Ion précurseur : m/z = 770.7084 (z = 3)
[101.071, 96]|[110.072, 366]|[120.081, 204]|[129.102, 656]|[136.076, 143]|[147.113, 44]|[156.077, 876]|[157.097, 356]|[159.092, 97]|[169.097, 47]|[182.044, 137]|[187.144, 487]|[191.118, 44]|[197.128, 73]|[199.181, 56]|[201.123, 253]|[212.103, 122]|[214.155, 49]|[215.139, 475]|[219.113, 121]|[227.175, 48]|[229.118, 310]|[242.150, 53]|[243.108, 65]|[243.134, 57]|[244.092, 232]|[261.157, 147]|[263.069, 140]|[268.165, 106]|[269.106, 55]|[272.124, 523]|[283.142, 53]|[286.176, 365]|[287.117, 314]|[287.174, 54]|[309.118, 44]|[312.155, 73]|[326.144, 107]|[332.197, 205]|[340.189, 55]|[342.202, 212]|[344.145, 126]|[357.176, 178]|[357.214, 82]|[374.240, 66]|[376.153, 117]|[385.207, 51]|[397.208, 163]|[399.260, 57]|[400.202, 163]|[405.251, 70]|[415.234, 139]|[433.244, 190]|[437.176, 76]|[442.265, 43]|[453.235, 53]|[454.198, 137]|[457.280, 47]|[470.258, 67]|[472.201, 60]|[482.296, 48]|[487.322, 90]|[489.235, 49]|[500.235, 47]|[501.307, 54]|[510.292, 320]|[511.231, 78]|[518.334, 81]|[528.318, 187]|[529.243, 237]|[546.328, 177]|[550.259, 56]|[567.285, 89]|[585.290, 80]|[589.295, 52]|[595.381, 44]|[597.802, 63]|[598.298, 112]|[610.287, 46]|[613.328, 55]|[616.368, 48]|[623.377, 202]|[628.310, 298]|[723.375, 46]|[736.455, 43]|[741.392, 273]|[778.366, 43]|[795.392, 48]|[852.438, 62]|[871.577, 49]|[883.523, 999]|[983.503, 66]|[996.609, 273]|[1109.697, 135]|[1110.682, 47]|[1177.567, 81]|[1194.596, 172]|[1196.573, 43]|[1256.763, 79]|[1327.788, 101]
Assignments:
mz,ion
156.077,y_1
287.117,y_2
400.202,y_3
529.243,y_4
628.310,y_5
983.503,y_8
1194.596,y_10
597.802,y_10++
157.097,b_2
272.124,b_3
385.207,b_4
500.235,b_5
269.106,y_2-H2O
511.231,y_4-H2O
852.438,y_7-NH3
1177.567,y_10-NH3
589.295,y_10-NH3++
610.287,b_6-H2O
723.375,b_7-H2O
129.102,a_2
357.214,a_4
326.144,PNN internal
342.202,LLD internal
344.145,DLD internal
357.176,LDQ internal
376.153,LDM(ox) internal
470.258,LDQL internal
472.201,DLDQ internal
489.235,LLDM(ox) internal
567.285,PNNQL internal
101.071,Q immonium
110.072,H immonium
Putative peptide: GVDLDQLLDM(ox)PNNQLVELMH - 0.99
Monoisotopic mass: 2309.1032 Da
Mass error: +0.1 ppm
Organism: Drosophila melanogaster
Peptide ends: one end was not made by the enzyme

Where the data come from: The specimen is from Drosophila melanogaster. The proteins were cleaved with trypsin. These are HCD spectra acquired on Q Exactive.